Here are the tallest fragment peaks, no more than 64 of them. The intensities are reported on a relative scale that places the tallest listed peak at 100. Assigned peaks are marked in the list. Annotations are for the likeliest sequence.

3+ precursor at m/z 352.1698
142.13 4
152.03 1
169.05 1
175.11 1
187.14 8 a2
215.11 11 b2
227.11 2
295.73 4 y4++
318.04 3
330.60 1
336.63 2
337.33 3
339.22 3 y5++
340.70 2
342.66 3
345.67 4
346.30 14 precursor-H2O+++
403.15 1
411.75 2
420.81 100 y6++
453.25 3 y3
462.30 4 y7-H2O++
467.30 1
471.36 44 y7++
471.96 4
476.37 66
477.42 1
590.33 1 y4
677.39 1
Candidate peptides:
1) LTYSHYDR, 0.99
Mods: none
Formula: C47H67N13O15
Explained intensity: 65%
Measured neutral mass: 1053.488 Da
Order taken from the database: Y6-R8

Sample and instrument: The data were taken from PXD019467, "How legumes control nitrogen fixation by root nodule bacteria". The sample was taken from Rhizobium johnstonii 3841. Experimental condition: strain: 3841; material: bacterial cells (nodule bacteroids mixed with free-living cells); mix: unlabelled pea nodule bacteroids vs 15N-labelled free-living cells (AMS with succinate). Digestion of the proteins employed trypsin. MS/MS on LTQ Orbitrap, fragmentation by CID. Fragment m/z values are accurate only to about 0.5.